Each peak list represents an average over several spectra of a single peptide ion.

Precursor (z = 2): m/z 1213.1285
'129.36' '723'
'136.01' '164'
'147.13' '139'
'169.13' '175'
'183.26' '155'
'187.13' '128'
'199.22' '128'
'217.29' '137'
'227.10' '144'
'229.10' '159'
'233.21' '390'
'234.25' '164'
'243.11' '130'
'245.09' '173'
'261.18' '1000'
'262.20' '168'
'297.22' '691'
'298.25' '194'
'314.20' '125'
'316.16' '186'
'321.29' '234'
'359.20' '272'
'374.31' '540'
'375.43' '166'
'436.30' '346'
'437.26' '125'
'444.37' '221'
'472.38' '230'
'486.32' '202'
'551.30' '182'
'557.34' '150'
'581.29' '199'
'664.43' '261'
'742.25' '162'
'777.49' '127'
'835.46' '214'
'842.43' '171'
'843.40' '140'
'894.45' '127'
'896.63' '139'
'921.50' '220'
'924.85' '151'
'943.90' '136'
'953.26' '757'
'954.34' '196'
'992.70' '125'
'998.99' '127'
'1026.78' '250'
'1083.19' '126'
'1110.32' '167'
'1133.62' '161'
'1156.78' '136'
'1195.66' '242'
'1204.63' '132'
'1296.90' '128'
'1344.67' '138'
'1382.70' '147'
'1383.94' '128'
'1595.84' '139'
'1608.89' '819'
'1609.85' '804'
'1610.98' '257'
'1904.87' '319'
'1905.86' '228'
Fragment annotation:
147.13 → y1 +K
234.25 → y2 +S
321.29 → y3 +S
436.30 → y4 +D
551.30 → y5 +D
664.43 → y6 +L
777.49 → y7 +L
921.50 → y9 +GS
1382.70 → y14
1608.89 → y16 +PE
1904.87 → y19 +PAK
953.26 → y19 2+
1083.19 → y21 2+ +LF
1156.78 → y22 2+ +F
261.18 → b2 +LF
374.31 → b3 +L
243.11 → b2-H2O
896.63 → b8-H2O
233.21 → a2
1026.78 → y20 2+ or b9-NH3
375.43 → b3 isotope
437.26 → y4 isotope
1609.85 → y16 isotope
1905.86 → y19 isotope
Top candidate: LFLFPAKPESSSSLGSLLDDSSK
Posterior probability: 0.99
Modified residues: none
Formula: C109H173N25O37
Calculated mass: 2424.2424 Da
Intensity explained: 50%
Cleavages seen: 14 of 22

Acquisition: In terms of species, the sample is from Zea mays. Precursors were fragmented using HCD. Low-resolution MS/MS; allow 0.5 m/z on fragment masses.